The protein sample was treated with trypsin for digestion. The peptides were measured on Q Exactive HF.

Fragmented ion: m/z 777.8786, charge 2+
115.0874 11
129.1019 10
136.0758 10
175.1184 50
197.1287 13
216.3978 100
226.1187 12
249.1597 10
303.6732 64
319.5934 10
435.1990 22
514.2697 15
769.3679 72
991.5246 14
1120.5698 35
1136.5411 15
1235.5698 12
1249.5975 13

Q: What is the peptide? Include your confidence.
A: RYDEATGETLLMR 90%

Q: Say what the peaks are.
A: Imm-Y at 136.0758, y_1 at 175.1184, b_3 at 435.1990, precursor-NH3^2 at 769.3679, y_9 at 991.5246, y_10 at 1120.5698, b_10 at 1136.5411, y_11 at 1235.5698, b_11 at 1249.5975

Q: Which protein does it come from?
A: Aspartyl/glutamyl-tRNA(Asn/Gln) amidotransferase subunit B (gatB, Q8DSG6), residues 249 to 261.

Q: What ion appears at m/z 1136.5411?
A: The ion observed at m/z 1136.5411 is b_10. It represents the first 10 residues (RYDEATGETL), charge 1+.

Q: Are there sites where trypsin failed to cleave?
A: 1 missed, following R1.

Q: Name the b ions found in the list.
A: b3, b10 and b11.